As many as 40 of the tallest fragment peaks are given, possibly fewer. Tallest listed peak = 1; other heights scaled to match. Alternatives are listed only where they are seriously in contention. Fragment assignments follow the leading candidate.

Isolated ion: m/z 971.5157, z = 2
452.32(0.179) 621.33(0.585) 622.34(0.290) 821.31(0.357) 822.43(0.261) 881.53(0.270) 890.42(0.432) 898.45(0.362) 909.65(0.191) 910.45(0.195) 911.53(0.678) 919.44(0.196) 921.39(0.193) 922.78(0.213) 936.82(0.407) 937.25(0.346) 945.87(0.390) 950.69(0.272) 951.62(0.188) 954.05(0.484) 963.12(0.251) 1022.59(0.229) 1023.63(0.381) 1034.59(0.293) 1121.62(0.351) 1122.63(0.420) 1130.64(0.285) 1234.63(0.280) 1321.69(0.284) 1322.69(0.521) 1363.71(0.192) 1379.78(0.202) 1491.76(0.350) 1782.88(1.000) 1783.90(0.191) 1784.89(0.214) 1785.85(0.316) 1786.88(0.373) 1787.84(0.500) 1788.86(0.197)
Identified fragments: 452.32 (b1), 621.33 (y5), 622.34 (y5 isotope), 821.31 (y7), 881.53 (a5), 909.65 (b5), 1022.59 (b6), 1121.62 (b7), 1321.69 (b9)
Proposed sequence: [TMTpro]-FQESILVAEGPERY (0.60)

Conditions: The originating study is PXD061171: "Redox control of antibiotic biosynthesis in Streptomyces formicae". The sample was prepared from Streptomyces formicae. The sample: material: whole-cell biomass; medium: SFM agar; time: 5 days growth. The peptides come from proteins digested with trypsin. Fragmentation: CID; instrument: Orbitrap Eclipse. Low-resolution MS/MS; allow 0.5 m/z on fragment masses.